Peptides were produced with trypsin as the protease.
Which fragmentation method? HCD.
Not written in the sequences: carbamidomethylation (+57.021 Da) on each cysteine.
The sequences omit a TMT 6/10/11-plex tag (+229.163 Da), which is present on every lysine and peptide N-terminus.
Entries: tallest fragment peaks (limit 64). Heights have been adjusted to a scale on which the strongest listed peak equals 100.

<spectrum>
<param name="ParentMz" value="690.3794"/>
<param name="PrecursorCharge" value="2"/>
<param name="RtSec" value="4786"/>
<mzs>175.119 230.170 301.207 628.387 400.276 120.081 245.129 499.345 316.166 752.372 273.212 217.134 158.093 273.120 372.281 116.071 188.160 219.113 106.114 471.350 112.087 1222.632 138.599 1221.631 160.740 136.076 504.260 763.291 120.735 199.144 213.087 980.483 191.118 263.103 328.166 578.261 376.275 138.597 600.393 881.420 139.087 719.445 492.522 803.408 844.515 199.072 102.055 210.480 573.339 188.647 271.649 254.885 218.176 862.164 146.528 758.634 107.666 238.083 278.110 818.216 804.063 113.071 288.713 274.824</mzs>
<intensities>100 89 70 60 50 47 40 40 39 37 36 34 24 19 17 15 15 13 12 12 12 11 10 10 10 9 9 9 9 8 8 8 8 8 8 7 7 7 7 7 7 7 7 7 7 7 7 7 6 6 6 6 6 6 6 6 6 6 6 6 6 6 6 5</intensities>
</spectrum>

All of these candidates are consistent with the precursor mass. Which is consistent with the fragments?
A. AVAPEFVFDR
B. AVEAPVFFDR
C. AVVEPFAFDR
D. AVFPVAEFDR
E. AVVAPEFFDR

The peptide is AVVEPFAFDR (C). b and y ions matched: 4 for A, 4 for B, 9 for C, 4 for D and 6 for E.

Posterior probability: 99%
Identified fragments:
  102.055 immonium E
  112.087 immonium R-17
  120.081 immonium F
  158.093 y1-17
  175.119 y1
  191.118 internal FA-28
  199.144 internal VV
  217.134 internal PF-28
  219.113 internal FA
  230.170 tag ion
  245.129 internal PF
  263.103 internal FD
  273.120 y2-17
  273.212 a1
  301.207 b1
  316.166 internal PFA
  328.166 y5^2
  372.281 a2
  400.276 b2
  471.350 a3
  499.345 b3
  578.261 internal PFAFD
  600.393 a4
  628.387 b4
  752.372 y6
  881.420 y7
  980.483 y8